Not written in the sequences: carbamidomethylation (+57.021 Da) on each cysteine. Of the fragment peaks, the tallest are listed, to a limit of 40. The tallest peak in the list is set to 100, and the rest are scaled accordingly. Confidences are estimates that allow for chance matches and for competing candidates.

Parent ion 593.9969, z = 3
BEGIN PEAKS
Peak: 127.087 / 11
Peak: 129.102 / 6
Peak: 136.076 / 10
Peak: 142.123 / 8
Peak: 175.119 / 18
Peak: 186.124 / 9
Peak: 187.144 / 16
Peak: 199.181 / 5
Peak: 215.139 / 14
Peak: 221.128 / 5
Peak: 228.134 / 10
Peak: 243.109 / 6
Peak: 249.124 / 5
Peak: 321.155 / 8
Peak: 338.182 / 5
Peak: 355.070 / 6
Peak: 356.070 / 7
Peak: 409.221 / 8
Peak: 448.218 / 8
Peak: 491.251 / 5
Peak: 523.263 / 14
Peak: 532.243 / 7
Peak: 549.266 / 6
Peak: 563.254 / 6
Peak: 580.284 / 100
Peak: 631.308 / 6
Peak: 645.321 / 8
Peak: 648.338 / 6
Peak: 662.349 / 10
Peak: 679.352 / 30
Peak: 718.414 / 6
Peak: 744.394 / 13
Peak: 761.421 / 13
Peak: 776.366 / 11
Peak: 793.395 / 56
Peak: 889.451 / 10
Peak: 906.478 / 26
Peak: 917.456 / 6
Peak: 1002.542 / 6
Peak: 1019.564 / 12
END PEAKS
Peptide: ITFEK[Carbamyl]VILNVGNAYR, probability 90%
PTMs: carbamylation on K5
Formula: C81H130N22O23
Precursor mass error: +0.5 ppm
Intensity explained: 84%
Cleavages seen: 12 of 14
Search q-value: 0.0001
Protein: C1q domain-containing protein (DPMN_101474, A0A9D4LJE6)
Protein positions: 150-164
Species: Dreissena polymorpha
Neutral mass: 1778.969 Da
Order not fixed by the main ion series: I1-T2, F3-E4
Assigned peaks: 136.076 Y immonium, 175.119 y1, 187.144 a2, 215.139 b2, 221.128 int(TF-CO), 228.134 int(LN), 243.109 int(GNA), 249.124 int(TF), 321.155 y2-NH3, 338.182 y2, 409.221 y3, 448.218 int(FEK[Carbamyl]), 491.251 b4, 523.263 y4, 549.266 int(TFEK[Carbamyl]), 563.254 y5-NH3, 580.284 y5, 645.321 b5-NH3, 662.349 b5, 679.352 y6, 744.394 b6-NH3, 761.421 b6, 776.366 y7-NH3, 793.395 y7, 889.451 y8-NH3, 906.478 y8, 1002.542 y9-NH3, 1019.564 y9

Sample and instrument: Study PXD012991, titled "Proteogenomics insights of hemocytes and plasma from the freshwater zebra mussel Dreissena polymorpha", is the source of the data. Sample from Dreissena polymorpha. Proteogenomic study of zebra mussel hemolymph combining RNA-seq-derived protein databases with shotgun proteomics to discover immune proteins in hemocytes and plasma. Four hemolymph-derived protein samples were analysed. Enzyme: trypsin. Measured on Q Exactive.